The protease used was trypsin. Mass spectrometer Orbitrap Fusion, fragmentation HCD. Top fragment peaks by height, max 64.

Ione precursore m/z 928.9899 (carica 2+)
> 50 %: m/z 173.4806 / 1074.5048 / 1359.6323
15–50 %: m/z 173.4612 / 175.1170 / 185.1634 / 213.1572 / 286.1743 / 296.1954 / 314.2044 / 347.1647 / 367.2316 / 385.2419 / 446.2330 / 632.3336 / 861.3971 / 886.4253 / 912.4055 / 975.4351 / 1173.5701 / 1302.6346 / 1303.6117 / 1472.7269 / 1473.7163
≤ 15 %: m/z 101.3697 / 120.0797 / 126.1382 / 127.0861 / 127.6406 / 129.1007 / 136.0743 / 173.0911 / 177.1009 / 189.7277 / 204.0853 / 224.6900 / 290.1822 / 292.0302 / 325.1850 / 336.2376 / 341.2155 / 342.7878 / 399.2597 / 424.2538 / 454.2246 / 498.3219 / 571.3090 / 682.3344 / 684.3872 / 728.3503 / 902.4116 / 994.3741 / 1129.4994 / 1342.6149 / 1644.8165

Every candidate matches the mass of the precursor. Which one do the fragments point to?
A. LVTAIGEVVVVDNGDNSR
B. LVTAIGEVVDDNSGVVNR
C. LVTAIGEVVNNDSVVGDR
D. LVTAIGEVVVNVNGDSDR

C (LVTAIGEVVNNDSVVGDR). Counting the matched b and y ions gives 13 for A, 13 for B, 17 for C and 13 for D.

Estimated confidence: 99%
Peak assignments: 1359.6323 = y13 | 1074.5048 = y10 | 975.4351 = y9 | 367.2316 = b4-H2O | 1173.5701 = y11 | 385.2419 = b4 | 213.1572 = b2 | 185.1634 = a2 | 296.1954 = b3-H2O | 861.3971 = y8 | 632.3336 = y6 | 347.1647 = y3 | 314.2044 = b3 | 175.1170 = y1 | 1302.6346 = y12 | 286.1743 = internal-TAI | 1472.7269 = y14 | 446.2330 = y4 | 1342.6149 = y13-NH3 | 1644.8165 = y16 | 684.3872 = b7 | 498.3219 = b5 | 728.3503 = y14-NH3(2+) | 173.0911 = internal-TA